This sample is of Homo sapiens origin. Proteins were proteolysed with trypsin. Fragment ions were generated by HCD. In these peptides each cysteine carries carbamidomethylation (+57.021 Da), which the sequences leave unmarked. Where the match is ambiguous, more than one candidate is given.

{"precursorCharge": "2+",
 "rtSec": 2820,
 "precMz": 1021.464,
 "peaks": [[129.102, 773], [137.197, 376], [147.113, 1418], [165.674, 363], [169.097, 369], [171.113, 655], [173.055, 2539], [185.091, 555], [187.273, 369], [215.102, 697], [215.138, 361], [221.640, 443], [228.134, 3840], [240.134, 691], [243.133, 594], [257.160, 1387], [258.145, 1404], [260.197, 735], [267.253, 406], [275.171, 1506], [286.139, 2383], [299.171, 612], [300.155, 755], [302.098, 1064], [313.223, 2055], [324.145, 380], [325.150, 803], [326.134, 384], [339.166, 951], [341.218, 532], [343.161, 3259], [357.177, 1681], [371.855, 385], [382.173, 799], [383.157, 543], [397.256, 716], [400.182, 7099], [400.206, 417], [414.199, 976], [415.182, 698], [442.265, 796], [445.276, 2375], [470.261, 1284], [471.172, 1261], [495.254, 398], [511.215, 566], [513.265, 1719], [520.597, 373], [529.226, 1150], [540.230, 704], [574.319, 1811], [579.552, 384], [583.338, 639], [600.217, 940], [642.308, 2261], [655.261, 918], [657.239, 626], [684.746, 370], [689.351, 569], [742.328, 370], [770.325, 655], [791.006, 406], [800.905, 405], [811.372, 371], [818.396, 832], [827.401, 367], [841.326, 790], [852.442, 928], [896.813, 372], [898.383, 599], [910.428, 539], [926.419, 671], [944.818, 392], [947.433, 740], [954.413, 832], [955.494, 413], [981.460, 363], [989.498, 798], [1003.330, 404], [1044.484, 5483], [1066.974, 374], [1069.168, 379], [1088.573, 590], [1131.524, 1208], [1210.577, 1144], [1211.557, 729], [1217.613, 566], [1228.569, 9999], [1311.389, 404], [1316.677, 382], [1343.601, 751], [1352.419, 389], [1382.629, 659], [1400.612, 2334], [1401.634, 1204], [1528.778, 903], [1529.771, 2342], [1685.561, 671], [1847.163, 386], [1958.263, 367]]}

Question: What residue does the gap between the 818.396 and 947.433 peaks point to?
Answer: They sit 129.037 apart, and that matches glutamate (E) (residue mass 129.043).

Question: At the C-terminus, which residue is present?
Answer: Residue: lysine (K).

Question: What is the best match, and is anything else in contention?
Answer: {"(carb)-ELGGLEGDPSPEEDEGIQK": "99%"}

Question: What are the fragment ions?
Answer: 147.113 (y1 +K) | 275.171 (y2 +Q) | 445.276 (y4 +GI) | 574.319 (y5 +E) | 689.351 (y6 +D) | 818.396 (y7 +E) | 947.433 (y8 +E) | 1044.484 (y9 +P) | 1131.524 (y10 +S) | 1228.569 (y11 +P) | 1343.601 (y12 +D) | 1400.612 (y13 +G) | 173.055 (b1 +(carb)-E) | 286.139 (b2 +L) | 343.161 (b3 +G) | 400.182 (b4 +G) | 513.265 (b5 +L) | 642.308 (b6 +E) | 129.102 (y1-H2O) | 257.160 (y2-H2O) | 1211.557 (y11-NH3) | 325.150 (b3-H2O) | 382.173 (b4-H2O) | 495.254 (b5-H2O) | 258.145 (a2) | 171.113 (internal LG) | 185.091 (internal PS) | 215.138 (internal LE-CO) | 228.134 (internal LGG) | 243.133 (internal LE) | 299.171 (internal GIQ) | 300.155 (internal GLE) | 302.098 (internal EGD) | 341.218 (internal LGGL) | 357.177 (internal GGLE) | 415.182 (internal LEGD) | 471.172 (internal PEED) | 540.230 (internal PSPEE) | 600.217 (internal PEEDE) | 655.261 (internal PSPEED) | 657.239 (internal PEEDEG)
Probable second peptide in the scan: VDINAPDVEVHGPDWHLK, 2+, precursor 1021.01. Ions: 215.102 (b2) | 260.197 (y2) | 397.256 (y3) | 583.338 (y4) | 989.498 (y8) | 1217.613 (y10) | 1316.677 (y11)